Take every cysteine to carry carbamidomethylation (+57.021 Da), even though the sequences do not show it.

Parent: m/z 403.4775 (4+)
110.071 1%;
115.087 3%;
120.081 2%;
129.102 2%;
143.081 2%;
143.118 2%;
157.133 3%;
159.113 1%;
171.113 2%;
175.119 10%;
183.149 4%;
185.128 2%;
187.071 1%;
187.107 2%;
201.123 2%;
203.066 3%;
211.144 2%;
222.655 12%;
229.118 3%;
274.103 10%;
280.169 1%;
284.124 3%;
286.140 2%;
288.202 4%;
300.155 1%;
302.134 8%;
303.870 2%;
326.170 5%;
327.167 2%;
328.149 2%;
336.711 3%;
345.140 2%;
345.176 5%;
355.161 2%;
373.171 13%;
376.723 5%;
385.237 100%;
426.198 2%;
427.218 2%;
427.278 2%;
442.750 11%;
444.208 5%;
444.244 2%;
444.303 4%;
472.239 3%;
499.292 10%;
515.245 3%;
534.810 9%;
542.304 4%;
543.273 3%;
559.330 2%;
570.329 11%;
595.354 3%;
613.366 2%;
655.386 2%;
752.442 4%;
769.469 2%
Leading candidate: VSDAVAALDPLDLRR (prob. 99%)
Mods: none
Precursor error: +1.3 ppm
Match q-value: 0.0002
Source protein: Myomesin-2 (MYOM2, P54296)
Organism: Homo sapiens
Order not shown by the fragments: V1-S2, L13-R14
Fragment ions: 385.237 is y6++ | 373.171 is b4 | 222.655 is y3++ | 442.750 is y7++ | 570.329 is y10++ | 499.292 is y8++ | 175.119 is y1 | 274.103 is int. SDA | 534.810 is y9++ | 302.134 is b3 | 326.170 is int. LDP | 376.723 is y6-NH3++ | 345.176 is a4 | 183.149 is int. PL-CO | 444.303 is y3 | 542.304 is y4-NH3 | 752.442 is y6-NH3 | 157.133 is int. AL-CO | 284.124 is b3-H2O | 472.239 is b5 | 115.087 is int. AA-CO | 229.118 is int. LD | 203.066 is int. SD | 336.711 is y5++ | 595.354 is int. PLDLR | 543.273 is b6 | 655.386 is y12++ | 143.081 is int. AA | 444.244 is a5 | 355.161 is b4-H2O | 171.113 is int. AV | 559.330 is y4 | 185.128 is int. AL | 143.118 is int. AV-CO | 187.107 is b2 | 201.123 is int. LD-CO | 769.469 is y6 | 211.144 is int. PL | 286.140 is int. DAV | 427.278 is y3-NH3 | 159.113 is a2 | 187.071 is int. DA | 280.169 is y4++ | 300.155 is int. ALD

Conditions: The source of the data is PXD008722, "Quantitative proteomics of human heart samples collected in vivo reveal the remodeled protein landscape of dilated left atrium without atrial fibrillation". The sample originates from Homo sapiens. Experimental condition: material: right atrium biopsy; clinical group: mitral valve regurgitation; fraction: 7. Peptides were generated by digestion with trypsin. MS instrument: Q Exactive | fragmentation: HCD.